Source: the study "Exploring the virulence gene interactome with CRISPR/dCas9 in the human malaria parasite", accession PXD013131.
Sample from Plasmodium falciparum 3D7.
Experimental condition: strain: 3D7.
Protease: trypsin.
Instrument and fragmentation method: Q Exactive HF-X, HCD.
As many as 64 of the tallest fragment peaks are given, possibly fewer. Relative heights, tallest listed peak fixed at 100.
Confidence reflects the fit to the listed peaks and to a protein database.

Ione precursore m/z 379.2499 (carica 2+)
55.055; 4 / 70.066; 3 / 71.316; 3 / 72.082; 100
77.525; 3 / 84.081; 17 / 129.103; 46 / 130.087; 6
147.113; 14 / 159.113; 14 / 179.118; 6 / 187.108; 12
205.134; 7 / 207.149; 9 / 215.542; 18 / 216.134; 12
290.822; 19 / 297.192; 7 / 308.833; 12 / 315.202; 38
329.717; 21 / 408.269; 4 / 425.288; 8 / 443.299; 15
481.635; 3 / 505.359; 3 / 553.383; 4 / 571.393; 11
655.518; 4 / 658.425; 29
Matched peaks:
147.113: y1
571.393: y5
658.425: y6
329.717: y6²⁺
187.108: b2
315.202: b3
443.299: b4
129.103: y1-H2O
130.087: y1-NH3
297.192: b3-H2O
425.288: b4-H2O
159.113: a2
216.134: SK internal
70.066: immonium P
72.082: immonium V
84.081: immonium K-NH3
Peptide call: VSKKPAK
Confidence: 0.99
PTMs: none
Molecular formula: C34H64N10O9
Theoretical neutral mass: 756.4858 Da
Precursor error: -0.7 ppm
Share of listed intensity explained: 78%
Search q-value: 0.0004
Protein: Histone H2B (PF3D7_1105100, Q8IIV1)
Location: 2-8
Organism: Plasmodium falciparum
Precursor neutral mass: 756.485 Da